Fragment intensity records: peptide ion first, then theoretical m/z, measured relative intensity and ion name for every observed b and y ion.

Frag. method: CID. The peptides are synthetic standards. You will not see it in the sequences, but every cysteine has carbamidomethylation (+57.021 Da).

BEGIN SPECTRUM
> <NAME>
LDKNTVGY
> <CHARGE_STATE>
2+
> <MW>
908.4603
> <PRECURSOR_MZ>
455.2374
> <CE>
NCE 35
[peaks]
    182.081|35 [y1]
    229.118|20 [b2]
    239.103|88 [y2]
    336.190|1 [b6++]
    338.171|7 [y3]
    341.182|1 [y6++]
    357.213|3 [b3]
    364.701|6 [b7++]
    439.219|2 [y4]
    471.256|3 [b4]
    553.262|5 [y5]
    572.304|8 [b5]
    671.372|100 [b6]
    681.357|52 [y6]
    728.394|29 [b7]
    796.384|22 [y7]
END SPECTRUM

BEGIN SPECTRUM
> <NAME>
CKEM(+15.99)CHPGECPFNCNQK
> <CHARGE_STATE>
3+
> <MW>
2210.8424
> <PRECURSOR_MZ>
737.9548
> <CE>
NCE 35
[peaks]
    275.171|2 [y2]
    289.133|4 [b2]
    389.214|3 [y3]
    431.654|5 [b6++]
    454.208|6 [y7++]
    480.180|2 [b7++]
    508.691|3 [b8++]
    534.224|7 [y8++]
    549.245|7 [y4]
    565.211|7 [b4]
    573.212|12 [b9++]
    598.745|3 [y9++]
    627.255|2 [y10++]
    653.228|27 [b10++]
    663.288|15 [y5]
    675.782|100 [y11++]
    701.754|8 [b11++]
    725.242|2 [b5]
    744.311|2 [y12++]
    775.288|8 [b12++]
    810.356|5 [y6]
    824.327|10 [y13++]
    832.310|9 [b13++]
    862.300|49 [b6]
    897.844|9 [y14++]
    907.409|51 [y7]
    912.325|4 [b14++]
    962.366|32 [y15++]
    969.346|8 [b15++]
    1016.375|2 [b8]
    1026.413|2 [y16++]
    1033.376|13 [b16++]
    1067.440|14 [y8]
    1145.417|3 [b9]
    1196.482|4 [y9]
    1253.504|3 [y10]
    1305.448|2 [b10]
    1350.557|9 [y11]
END SPECTRUM

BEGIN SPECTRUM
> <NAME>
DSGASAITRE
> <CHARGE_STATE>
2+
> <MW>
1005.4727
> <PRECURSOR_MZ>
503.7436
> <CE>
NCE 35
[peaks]
    148.060|7 [y1]
    203.066|10 [b2]
    260.088|17 [b3]
    304.162|26 [y2]
    331.125|37 [b4]
    338.685|6 [y6++]
    374.203|6 [y7++]
    402.714|11 [y8++]
    405.209|72 [y3]
    418.157|27 [b5]
    430.217|100 [b9++]
    446.230|16 [y9++]
    489.194|47 [b6]
    518.293|76 [y4]
    589.330|48 [y5]
    602.278|34 [b7]
    676.362|91 [y6]
    703.326|27 [b8]
    747.400|10 [y7]
    804.421|26 [y8]
    859.427|57 [b9]
END SPECTRUM

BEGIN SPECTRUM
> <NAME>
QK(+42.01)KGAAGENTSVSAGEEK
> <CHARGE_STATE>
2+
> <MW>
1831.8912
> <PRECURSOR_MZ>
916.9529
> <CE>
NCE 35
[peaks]
    276.155|10 [y2]
    299.171|5 [b2]
    405.198|1 [y3]
    427.266|1 [b3]
    462.219|26 [y4]
    463.738|9 [b9++]
    484.288|5 [b4]
    514.262|7 [b10++]
    533.257|24 [y5]
    555.325|11 [b5]
    557.778|3 [b11++]
    575.765|1 [y11++]
    604.276|1 [y12++]
    620.289|98 [y6]
    626.362|12 [b6]
    675.313|1 [y14++]
    683.383|2 [b7]
    686.347|1 [b14++]
    703.823|2 [y15++]
    714.857|2 [b15++]
    719.357|17 [y7]
    767.871|91 [y16++]
    779.379|11 [b16++]
    806.389|22 [y8]
    812.426|9 [b8]
    843.900|49 [b17++]
    852.924|23 [y17++]
    1021.480|38 [y10]
    1114.549|2 [b11]
    1150.522|12 [y11]
    1207.544|88 [y12]
    1213.617|23 [b12]
    1278.581|57 [y13]
    1300.649|5 [b13]
    1349.618|21 [y14]
    1371.686|7 [b14]
    1406.639|100 [y15]
    1534.734|26 [y16]
    1557.750|9 [b16]
    1686.793|2 [b17]
END SPECTRUM

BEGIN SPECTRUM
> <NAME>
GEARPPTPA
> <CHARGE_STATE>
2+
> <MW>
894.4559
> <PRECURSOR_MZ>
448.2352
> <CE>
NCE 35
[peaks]
    187.108|54 [y2]
    258.108|3 [b3]
    355.185|3 [b7++]
    403.711|11 [b8++]
    414.210|10 [b4]
    482.261|9 [y5]
    638.362|8 [y6]
    709.399|100 [y7]
END SPECTRUM